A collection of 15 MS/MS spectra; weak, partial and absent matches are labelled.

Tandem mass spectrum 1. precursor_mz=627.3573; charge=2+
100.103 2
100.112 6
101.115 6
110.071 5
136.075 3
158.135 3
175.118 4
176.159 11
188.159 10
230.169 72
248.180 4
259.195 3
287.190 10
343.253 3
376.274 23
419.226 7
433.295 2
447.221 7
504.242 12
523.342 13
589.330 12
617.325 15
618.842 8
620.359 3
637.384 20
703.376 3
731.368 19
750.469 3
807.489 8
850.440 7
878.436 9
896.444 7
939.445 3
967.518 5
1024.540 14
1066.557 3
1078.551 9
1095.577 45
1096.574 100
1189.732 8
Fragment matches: 376.274: y1, 523.342: y2, 637.384: y3, 750.469: y4, 807.489: y5, 967.518: y6, 287.190: b1, 447.221: b2, 504.242: b3, 617.325: b4, 731.368: b5, 878.436: b6, 620.359: y3-NH3, 259.195: a1, 419.226: a2, 589.330: a4, 703.376: a5, 850.440: a6, 618.842: precursor-NH3²⁺, 230.169: intact tag
Candidates:
1. [TMT6plex]-GC[Carbamidomethyl]GINFK[TMT6plex]	confident, 99%
Modified residues: a TMT 6/10/11-plex tag on the N-terminus, carbamidomethylation on C2 and a TMT 6/10/11-plex tag on K7 | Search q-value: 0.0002 | Protein: Tetraspanin (NEMVEDRAFT_v1g236446, A7RLE8) | Measured neutral mass: 1252.700 Da

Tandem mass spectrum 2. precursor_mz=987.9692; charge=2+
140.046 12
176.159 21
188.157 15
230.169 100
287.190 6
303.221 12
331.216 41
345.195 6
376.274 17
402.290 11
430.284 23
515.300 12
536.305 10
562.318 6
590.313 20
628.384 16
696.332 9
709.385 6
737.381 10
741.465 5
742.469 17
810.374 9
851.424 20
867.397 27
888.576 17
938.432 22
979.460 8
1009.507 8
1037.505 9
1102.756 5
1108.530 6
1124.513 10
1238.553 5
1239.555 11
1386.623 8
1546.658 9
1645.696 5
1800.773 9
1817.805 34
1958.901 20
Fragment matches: 376.274: y1, 536.305: y2, 696.332: y3, 810.374: y4, 867.397: y5, 938.432: y6, 1124.513: y7, 1238.553: y8, 331.216: b1, 430.284: b2, 590.313: b3, 737.381: b4, 851.424: b5, 1037.505: b6, 1108.530: b7, 303.221: a1, 402.290: a2, 562.318: a3, 709.385: a4, 1009.507: a6, 979.460: precursor-NH3²⁺, 230.169: intact tag
Candidates:
1. [TMT6plex]-TVC[Carbamidomethyl]FNWAGNC[Carbamidomethyl]C[Carbamidomethyl]K[TMT6plex]	confident, 99%
Modified residues: a TMT 6/10/11-plex tag on the N-terminus, carbamidomethylation on C3, carbamidomethylation on C10, carbamidomethylation on C11 and a TMT 6/10/11-plex tag on K12 | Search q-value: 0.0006 | Protein: UMOD/GP2/OIT3-like D8C domain-containing protein (NEMVEDRAFT_v1g242253, A7S1S9) | Measured neutral mass: 1973.924 Da

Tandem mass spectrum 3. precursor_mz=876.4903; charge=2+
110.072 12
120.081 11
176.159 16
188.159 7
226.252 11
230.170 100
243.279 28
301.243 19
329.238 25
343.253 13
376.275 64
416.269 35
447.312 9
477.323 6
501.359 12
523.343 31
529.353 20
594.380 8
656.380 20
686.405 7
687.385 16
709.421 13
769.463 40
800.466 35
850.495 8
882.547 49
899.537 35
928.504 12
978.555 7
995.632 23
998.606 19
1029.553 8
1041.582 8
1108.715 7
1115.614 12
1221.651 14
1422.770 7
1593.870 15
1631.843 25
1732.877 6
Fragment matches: 376.275: y1, 120.081: immonium F, 230.170: intact tag
Candidates:
1. [TMT6plex]-GWLNEASEFLK[TMT6plex]	possible, 60%
2. something else	possible, 40%
Measured neutral mass: 1750.966 Da

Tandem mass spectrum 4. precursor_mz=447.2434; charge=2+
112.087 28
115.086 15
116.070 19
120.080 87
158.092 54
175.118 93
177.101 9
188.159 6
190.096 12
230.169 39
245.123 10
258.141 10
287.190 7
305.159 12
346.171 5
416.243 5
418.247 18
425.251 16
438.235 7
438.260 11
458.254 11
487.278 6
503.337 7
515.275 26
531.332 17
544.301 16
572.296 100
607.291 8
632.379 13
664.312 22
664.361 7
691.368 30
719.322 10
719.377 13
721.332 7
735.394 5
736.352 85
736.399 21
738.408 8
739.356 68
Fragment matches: 175.118: y1, 607.291: y7, 287.190: b1, 458.254: b4, 515.275: b5, 572.296: b6, 158.092: y1-NH3, 305.159: y2-NH3, 487.278: a5, 544.301: a6, 438.235: precursor-H2O²⁺, 112.087: immonium R-NH3, 120.080: immonium F, 230.169: intact tag
Candidates:
1. [TMT6plex]-GGGGGGFR	confident, 98%
Modified residues: a TMT 6/10/11-plex tag on the N-terminus | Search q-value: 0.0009 | Protein: Keratin, type II cytoskeletal 2 epidermal (KRT2, P35908) | Measured neutral mass: 892.472 Da

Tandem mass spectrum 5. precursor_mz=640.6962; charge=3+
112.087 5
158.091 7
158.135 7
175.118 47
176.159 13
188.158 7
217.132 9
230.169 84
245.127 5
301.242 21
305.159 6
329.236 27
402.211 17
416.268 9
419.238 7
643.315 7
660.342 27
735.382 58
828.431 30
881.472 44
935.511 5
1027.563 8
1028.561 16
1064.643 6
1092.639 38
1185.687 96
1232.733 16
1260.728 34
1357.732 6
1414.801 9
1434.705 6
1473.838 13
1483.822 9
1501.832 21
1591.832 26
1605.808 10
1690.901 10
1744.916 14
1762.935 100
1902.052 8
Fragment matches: 175.118: y1, 419.238: y3, 660.342: y6, 828.431: y8, 1185.687: y9, 1357.732: y11, 1591.832: y13, 329.236: b1, 416.268: b2, 735.382: b5, 1092.639: b6, 1260.728: b8, 1414.801: b10, 1501.832: b11, 158.091: y1-NH3, 305.159: y2-NH3, 402.211: y3-NH3, 245.127: y4-NH3²⁺, 643.315: y6-NH3, 1483.822: b11-H2O, 301.242: a1, 1064.643: a6, 1232.733: a8, 1473.838: a11, 112.087: immonium R-NH3, 230.169: intact tag
Candidates:
1. [TMT6plex]-VSFGDK[TMT6plex]PAPGSPFR	confident, 99%
Modified residues: a TMT 6/10/11-plex tag on the N-terminus and a TMT 6/10/11-plex tag on K6 | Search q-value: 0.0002 | Protein: Calponin-homology (CH) domain-containing protein (NEMVEDRAFT_v1g239614, A7RNL3) | Measured neutral mass: 1919.067 Da

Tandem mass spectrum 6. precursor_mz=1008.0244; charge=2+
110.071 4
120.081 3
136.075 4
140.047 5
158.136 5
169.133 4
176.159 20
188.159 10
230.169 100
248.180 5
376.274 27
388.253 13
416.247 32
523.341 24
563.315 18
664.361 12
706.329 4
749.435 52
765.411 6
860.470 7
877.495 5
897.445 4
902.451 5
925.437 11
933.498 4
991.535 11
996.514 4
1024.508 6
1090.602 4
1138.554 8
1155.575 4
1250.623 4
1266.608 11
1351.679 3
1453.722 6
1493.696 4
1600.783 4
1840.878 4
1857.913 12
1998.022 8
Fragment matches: 376.274: y1, 523.341: y2, 749.435: y4, 877.495: y5, 991.535: y6, 1090.602: y7, 1250.623: y8, 1351.679: y9, 416.247: b1, 563.315: b2, 664.361: b3, 765.411: b4, 925.437: b5, 1024.508: b6, 1138.554: b7, 1266.608: b8, 860.470: y5-NH3, 388.253: a1, 897.445: a5, 996.514: a6, 120.081: immonium F, 230.169: intact tag
Candidates:
1. [TMT6plex]-WFTTC[Carbamidomethyl]VNQPEFK[TMT6plex]	confident, 99%
Modified residues: a TMT 6/10/11-plex tag on the N-terminus, carbamidomethylation on C5 and a TMT 6/10/11-plex tag on K12 | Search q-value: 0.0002 | Protein: Elongation factor 1-gamma (NEMVEDRAFT_v1g178546, A7RIW1) | Measured neutral mass: 2014.034 Da

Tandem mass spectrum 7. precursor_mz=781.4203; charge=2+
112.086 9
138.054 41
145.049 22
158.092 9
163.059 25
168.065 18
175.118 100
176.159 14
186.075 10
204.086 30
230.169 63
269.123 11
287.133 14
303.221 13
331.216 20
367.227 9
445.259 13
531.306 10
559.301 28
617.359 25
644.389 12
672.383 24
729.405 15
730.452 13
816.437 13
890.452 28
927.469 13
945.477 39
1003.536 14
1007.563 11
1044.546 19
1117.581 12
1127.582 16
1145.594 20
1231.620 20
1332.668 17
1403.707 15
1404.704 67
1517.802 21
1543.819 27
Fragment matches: 175.118: y1, 617.359: y5, 890.452: y8, 1003.536: y9, 1117.581: y10, 1231.620: y11, 331.216: b1, 445.259: b2, 559.301: b3, 672.383: b4, 729.405: b5, 816.437: b6, 945.477: b7, 1044.546: b8, 1145.594: b9, 158.092: y1-NH3, 287.133: y2-NH3, 927.469: b7-H2O, 1127.582: b9-H2O, 303.221: a1, 531.306: a3, 644.389: a4, 112.086: immonium R-NH3, 230.169: intact tag
Candidates:
1. [TMT6plex]-TNNLGSEVTIER	confident, 99%
Modified residues: a TMT 6/10/11-plex tag on the N-terminus | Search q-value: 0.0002 | Protein: Large ribosomal subunit protein eL22 (NEMVEDRAFT_v1g124889, A7SNH4) | Measured neutral mass: 1560.826 Da

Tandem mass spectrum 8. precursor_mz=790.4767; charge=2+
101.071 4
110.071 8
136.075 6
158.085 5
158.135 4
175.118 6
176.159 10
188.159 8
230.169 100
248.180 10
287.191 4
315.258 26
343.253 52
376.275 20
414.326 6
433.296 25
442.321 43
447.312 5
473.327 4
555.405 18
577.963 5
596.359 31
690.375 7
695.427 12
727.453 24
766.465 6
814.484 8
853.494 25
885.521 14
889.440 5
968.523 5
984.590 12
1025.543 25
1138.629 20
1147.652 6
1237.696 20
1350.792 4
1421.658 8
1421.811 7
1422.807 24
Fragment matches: 376.275: y1, 433.296: y2, 596.359: y3, 695.427: y4, 766.465: y5, 853.494: y6, 968.523: y7, 1025.543: y8, 1138.629: y9, 1237.696: y10, 343.253: b1, 442.321: b2, 555.405: b3, 727.453: b5, 814.484: b6, 885.521: b7, 984.590: b8, 1147.652: b9, 315.258: a1, 414.326: a2, 136.075: immonium Y, 230.169: intact tag
Candidates:
1. [TMT6plex]-IVIGDSAVYGK[TMT6plex]	confident, 99%
Modified residues: a TMT 6/10/11-plex tag on the N-terminus and a TMT 6/10/11-plex tag on K11 | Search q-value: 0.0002 | Protein: Protein DD3-3 (NEMVEDRAFT_v1g190366, A7SJ97) | Measured neutral mass: 1578.939 Da

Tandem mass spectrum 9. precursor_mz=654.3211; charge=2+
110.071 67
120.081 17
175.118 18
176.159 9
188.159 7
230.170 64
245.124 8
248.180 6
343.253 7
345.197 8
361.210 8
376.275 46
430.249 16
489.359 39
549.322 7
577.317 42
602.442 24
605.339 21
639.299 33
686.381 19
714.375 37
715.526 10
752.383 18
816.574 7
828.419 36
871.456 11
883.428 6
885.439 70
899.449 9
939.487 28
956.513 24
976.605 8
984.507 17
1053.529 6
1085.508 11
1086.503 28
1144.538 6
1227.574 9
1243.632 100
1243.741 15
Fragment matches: 175.118: y1, 361.210: b1, 639.299: b3, 752.383: b4, 899.449: b5, 245.124: y2-NH3, 605.339: y5-CH4SO, 883.428: y7-CH4SO, 871.456: a5, 120.081: immonium F, 230.170: intact tag
Candidates:
1. [TMT6plex]-MYDIFM[Oxidation]SR	probable, 90%
Modified residues: a TMT 6/10/11-plex tag on the N-terminus and oxidation on M6 | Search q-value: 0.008 | Protein: Succinate--CoA ligase [ADP-forming] subunit beta, mitochondrial (NEMVEDRAFT_v1g208385, A7S8F2) | Measured neutral mass: 1306.628 Da

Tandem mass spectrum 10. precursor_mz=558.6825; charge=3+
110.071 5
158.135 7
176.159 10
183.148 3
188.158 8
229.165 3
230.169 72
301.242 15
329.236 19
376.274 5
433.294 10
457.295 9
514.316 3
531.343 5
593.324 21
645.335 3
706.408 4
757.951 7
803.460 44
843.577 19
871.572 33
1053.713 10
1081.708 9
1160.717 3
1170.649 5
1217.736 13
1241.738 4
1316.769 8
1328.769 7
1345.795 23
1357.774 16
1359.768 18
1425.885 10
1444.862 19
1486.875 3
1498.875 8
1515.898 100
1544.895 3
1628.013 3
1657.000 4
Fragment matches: 376.274: y1, 433.294: y2, 706.408: y4, 803.460: y5, 1160.717: y6, 1217.736: y7, 457.295: b2, 514.316: b3, 871.572: b4, 1241.738: b7, 843.577: a4, 230.169: intact tag
Candidates:
1. [TMT6plex]-LNGK[TMT6plex]PWSGK[TMT6plex]	confident, 99%
Modified residues: a TMT 6/10/11-plex tag on the N-terminus, a TMT 6/10/11-plex tag on K4 and a TMT 6/10/11-plex tag on K9 | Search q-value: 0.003 | Protein: Uncharacterized protein (NEMVEDRAFT_v1g212384, A7SHJ7) | Measured neutral mass: 1673.026 Da

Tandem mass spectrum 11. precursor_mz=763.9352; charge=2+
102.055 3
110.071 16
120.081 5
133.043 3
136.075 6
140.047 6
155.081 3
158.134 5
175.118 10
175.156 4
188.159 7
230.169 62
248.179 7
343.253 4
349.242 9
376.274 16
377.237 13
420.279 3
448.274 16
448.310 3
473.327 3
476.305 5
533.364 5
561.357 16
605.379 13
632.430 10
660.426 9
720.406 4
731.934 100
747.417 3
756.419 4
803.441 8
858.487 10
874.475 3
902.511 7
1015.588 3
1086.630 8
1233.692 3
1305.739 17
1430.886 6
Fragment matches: 376.274: y1, 605.379: y3, 720.406: y4, 377.237: b1, 448.274: b2, 561.357: b3, 660.426: b4, 803.441: y5-CH4SO, 902.511: y6-CH4SO, 1015.588: y7-CH4SO, 1086.630: y8-CH4SO, 858.487: b6-CH4SO, 349.242: a1, 420.279: a2, 533.364: a3, 632.430: a4, 731.934: precursor-CH4SO²⁺, 120.081: immonium F, 230.169: intact tag
Candidates:
1. [TMT6plex]-FAIVM[Oxidation]DQTK[TMT6plex]	confident, 99%
Modified residues: a TMT 6/10/11-plex tag on the N-terminus, oxidation on M5 and a TMT 6/10/11-plex tag on K9 | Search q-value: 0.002 | Protein: Uncharacterized protein (NEMVEDRAFT_v1g239814, A7RPN4) | Measured neutral mass: 1525.856 Da

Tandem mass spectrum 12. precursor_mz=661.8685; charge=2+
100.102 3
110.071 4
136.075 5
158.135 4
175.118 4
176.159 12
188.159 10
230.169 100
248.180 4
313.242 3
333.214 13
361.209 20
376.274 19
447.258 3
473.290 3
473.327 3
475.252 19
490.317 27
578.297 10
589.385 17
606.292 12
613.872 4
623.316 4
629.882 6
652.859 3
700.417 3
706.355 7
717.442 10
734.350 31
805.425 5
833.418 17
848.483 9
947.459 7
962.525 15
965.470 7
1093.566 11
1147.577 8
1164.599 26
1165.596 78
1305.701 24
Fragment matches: 376.274: y1, 490.317: y2, 589.385: y3, 717.442: y4, 848.483: y5, 962.525: y6, 361.209: b1, 475.252: b2, 606.292: b3, 734.350: b4, 833.418: b5, 947.459: b6, 473.290: y2-NH3, 700.417: y4-NH3, 333.214: a1, 447.258: a2, 578.297: a3, 706.355: a4, 805.425: a5, 652.859: precursor-H2O²⁺, 230.169: intact tag
Candidates:
1. [TMT6plex]-MNMQVNK[TMT6plex]	confident, 99%
Modified residues: a TMT 6/10/11-plex tag on the N-terminus and a TMT 6/10/11-plex tag on K7 | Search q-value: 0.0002 | Protein: Nuclear cap-binding protein subunit 1 (NEMVEDRAFT_v1g193215, A7ST09) | Measured neutral mass: 1321.722 Da

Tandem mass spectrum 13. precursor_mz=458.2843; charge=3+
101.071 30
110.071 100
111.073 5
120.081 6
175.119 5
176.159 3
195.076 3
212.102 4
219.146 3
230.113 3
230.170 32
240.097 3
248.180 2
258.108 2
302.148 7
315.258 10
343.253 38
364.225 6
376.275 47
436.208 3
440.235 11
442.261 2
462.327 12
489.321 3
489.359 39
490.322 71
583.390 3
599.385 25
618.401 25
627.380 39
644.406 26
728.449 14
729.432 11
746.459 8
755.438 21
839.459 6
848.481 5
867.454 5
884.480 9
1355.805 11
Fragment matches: 376.275: y1, 489.359: y2, 618.401: y3, 746.459: y4, 442.261: y5²⁺, 343.253: b1, 490.322: b2, 627.380: b3, 755.438: b4, 884.480: b5, 728.449: y4-H2O, 729.432: y4-NH3, 867.454: b5-NH3, 315.258: a1, 462.327: a2, 599.385: a3, 230.113: QE-CO internal, 240.097: QE-H2O internal, 258.108: QE internal, 101.071: immonium Q, 110.071: immonium H, 120.081: immonium F, 230.170: intact tag, 111.073: immonium H M+1
Candidates:
1. [TMT6plex]-LFHQELK[TMT6plex]	confident, 99%
Modified residues: a TMT 6/10/11-plex tag on the N-terminus and a TMT 6/10/11-plex tag on K7 | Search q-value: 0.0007 | Protein: Serine palmitoyltransferase 1 (NEMVEDRAFT_v1g120739, A7SJP9) | Measured neutral mass: 1371.831 Da

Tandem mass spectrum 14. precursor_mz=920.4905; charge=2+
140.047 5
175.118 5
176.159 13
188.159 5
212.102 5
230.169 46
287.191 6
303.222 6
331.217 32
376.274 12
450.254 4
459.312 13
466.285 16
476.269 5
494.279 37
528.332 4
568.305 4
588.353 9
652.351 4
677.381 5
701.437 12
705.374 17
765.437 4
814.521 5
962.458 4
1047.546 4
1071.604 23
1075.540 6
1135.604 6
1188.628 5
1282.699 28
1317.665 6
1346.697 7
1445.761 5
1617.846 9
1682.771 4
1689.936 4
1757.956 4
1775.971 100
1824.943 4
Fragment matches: 376.274: y1, 652.351: y3, 765.437: y4, 1135.604: y7, 568.305: y7²⁺, 1346.697: y9, 331.217: b1, 494.279: b2, 705.374: b4, 962.458: b6, 1075.540: b7, 1188.628: b8, 1317.665: b9, 459.312: y2-CH4SO, 588.353: y3-CH4SO, 701.437: y4-CH4SO, 814.521: y5-CH4SO, 1071.604: y7-CH4SO, 1282.699: y9-CH4SO, 1445.761: y10-CH4SO, 476.269: b2-H2O, 303.222: a1, 466.285: a2, 677.381: a4, 1047.546: a7, 230.169: intact tag
Candidates:
1. [TMT6plex]-TYPNPC[Carbamidomethyl]ILEM[Oxidation]K[TMT6plex]	confident, 99%
Modified residues: a TMT 6/10/11-plex tag on the N-terminus, carbamidomethylation on C6, oxidation on M10 and a TMT 6/10/11-plex tag on K11 | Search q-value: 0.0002 | Protein: Kazal-like domain-containing protein (NEMVEDRAFT_v1g113651, A7SCV8) | Measured neutral mass: 1838.966 Da

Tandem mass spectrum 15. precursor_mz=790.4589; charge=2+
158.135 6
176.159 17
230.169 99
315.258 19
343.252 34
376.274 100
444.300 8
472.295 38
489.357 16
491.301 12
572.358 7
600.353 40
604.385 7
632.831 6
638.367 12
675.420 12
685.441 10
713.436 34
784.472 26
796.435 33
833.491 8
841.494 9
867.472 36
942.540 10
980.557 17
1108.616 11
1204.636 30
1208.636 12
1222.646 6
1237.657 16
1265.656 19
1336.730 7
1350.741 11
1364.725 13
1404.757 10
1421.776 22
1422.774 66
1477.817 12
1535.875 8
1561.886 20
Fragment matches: 376.274: y1, 491.301: y2, 638.367: y3, 796.435: y5, 867.472: y6, 980.557: y7, 1108.616: y8, 1237.657: y9, 343.252: b1, 472.295: b2, 600.353: b3, 713.436: b4, 784.472: b5, 841.494: b6, 942.540: b7, 1204.636: b9, 315.258: a1, 444.300: a2, 572.358: a3, 685.441: a4, 230.169: intact tag
Candidates:
1. [TMT6plex]-LEQLAGTFDK[TMT6plex]	confident, 99%
Modified residues: a TMT 6/10/11-plex tag on the N-terminus and a TMT 6/10/11-plex tag on K10 | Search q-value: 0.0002 | Protein: Spectrin beta chain (NEMVEDRAFT_v1g17054, A7SIP4) | Measured neutral mass: 1578.903 Da

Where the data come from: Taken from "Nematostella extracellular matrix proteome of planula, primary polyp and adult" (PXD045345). The sample material stems from Nematostella vectensis. Proteolysis: trypsin. Instrument | Q Exactive.